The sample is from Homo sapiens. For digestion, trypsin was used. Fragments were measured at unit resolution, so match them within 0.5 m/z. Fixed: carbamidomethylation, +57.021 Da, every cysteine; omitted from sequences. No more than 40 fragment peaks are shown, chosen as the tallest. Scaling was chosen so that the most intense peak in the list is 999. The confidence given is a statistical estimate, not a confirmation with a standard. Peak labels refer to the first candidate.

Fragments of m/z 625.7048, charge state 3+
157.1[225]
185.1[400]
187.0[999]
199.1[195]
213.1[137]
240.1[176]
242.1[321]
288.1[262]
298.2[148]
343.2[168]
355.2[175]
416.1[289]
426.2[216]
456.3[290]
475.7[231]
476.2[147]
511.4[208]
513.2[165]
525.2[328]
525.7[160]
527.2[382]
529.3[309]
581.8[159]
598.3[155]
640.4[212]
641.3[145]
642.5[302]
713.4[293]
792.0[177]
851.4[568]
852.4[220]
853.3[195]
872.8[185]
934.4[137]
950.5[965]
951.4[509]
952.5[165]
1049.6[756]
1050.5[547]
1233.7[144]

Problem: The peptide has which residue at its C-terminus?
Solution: A = alanine.

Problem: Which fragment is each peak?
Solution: 187.0 = y2 +PA, 288.1 = y3 +T, 416.1 = y4 +K, 529.3 = y5 +L, 713.4 = y7 +AL, 513.2 = y10^2 +VVL, 185.1 = b2 +AL, 343.2 = b4 +TG, 851.4 = b8, 426.2 = b8^2, 950.5 = b9 +V, 475.7 = b9^2, 1049.6 = b10 +V, 525.2 = b10^2, 581.8 = b11^2 +L, 1233.7 = b12 +A, 511.4 = y5-H2O, 157.1 = a2, 852.4 = b8 isotope, 951.4 = b9 isotope, 1050.5 = b10 isotope

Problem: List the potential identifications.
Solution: {"ALTGHLEEVVLALLKTPA": "99%"}